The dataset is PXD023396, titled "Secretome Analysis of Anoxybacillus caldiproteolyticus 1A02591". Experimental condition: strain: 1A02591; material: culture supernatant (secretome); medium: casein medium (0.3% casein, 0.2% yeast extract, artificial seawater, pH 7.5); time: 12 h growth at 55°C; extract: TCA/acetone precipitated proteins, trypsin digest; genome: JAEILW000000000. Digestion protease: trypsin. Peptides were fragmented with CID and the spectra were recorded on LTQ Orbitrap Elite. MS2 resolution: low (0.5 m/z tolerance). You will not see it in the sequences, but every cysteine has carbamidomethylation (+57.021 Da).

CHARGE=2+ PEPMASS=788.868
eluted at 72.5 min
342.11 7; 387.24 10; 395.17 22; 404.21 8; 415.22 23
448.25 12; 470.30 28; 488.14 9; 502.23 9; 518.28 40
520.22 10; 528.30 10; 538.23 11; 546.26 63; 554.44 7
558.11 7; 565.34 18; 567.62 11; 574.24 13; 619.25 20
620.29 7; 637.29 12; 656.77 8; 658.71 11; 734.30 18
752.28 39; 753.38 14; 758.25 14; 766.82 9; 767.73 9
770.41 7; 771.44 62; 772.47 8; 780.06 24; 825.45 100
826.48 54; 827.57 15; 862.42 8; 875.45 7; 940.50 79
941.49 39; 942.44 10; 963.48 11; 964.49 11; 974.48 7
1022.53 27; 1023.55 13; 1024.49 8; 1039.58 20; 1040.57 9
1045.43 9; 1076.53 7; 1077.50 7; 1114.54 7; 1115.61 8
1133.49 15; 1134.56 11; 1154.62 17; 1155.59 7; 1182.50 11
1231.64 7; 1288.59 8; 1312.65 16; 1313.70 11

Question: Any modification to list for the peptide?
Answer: None to report.

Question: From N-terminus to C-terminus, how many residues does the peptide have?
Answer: Its length is 14 residues.

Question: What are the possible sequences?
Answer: YTGTDVDPYGLYGR 99%

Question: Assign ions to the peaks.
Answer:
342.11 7 [unknown]; 387.24 10 [unknown]; 395.17 22 [y(3)]; 404.21 8 [unknown]; 415.22 23 [unknown]
448.25 12 [unknown]; 470.30 28 [unknown]; 488.14 9 [unknown]; 502.23 9 [unknown]; 518.28 40 [unknown]
520.22 10 [b(5)-H2O]; 528.30 10 [unknown]; 538.23 11 [b(5)]; 546.26 63 [unknown]; 554.44 7 [unknown]
558.11 7 [unknown]; 565.34 18 [y(5)]; 567.62 11 [unknown]; 574.24 13 [unknown]; 619.25 20 [b(6)-H2O]
620.29 7 [unknown]; 637.29 12 [b(6)]; 656.77 8 [y(12)++]; 658.71 11 [unknown]; 734.30 18 [b(7)-H2O]
752.28 39 [b(7)]; 753.38 14 [b(7) M+1]; 758.25 14 [unknown]; 766.82 9 [unknown]; 767.73 9 [unknown]
770.41 7 [unknown]; 771.44 62 [unknown]; 772.47 8 [unknown]; 780.06 24 [parent-H2O++]; 825.45 100 [y(7)]
826.48 54 [y(7) M+1]; 827.57 15 [unknown]; 862.42 8 [unknown]; 875.45 7 [unknown]; 940.50 79 [y(8)]
941.49 39 [y(8) M+1]; 942.44 10 [unknown]; 963.48 11 [unknown]; 964.49 11 [unknown]; 974.48 7 [unknown]
1022.53 27 [y(9)-NH3]; 1023.55 13 [y(9)-NH3 M+1]; 1024.49 8 [unknown]; 1039.58 20 [y(9)]; 1040.57 9 [y(9) M+1]
1045.43 9 [unknown]; 1076.53 7 [unknown]; 1077.50 7 [unknown]; 1114.54 7 [unknown]; 1115.61 8 [unknown]
1133.49 15 [unknown]; 1134.56 11 [unknown]; 1154.62 17 [y(10)]; 1155.59 7 [y(10) M+1]; 1182.50 11 [b(11)]
1231.64 7 [unknown]; 1288.59 8 [unknown]; 1312.65 16 [y(12)]; 1313.70 11 [y(12) M+1]

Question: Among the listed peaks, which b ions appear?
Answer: b5, b6, b7 and b11.

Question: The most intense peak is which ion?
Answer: What appears at m/z 825.45 is y(7), namely the last 7 residues (PYGLYGR), charge 1+.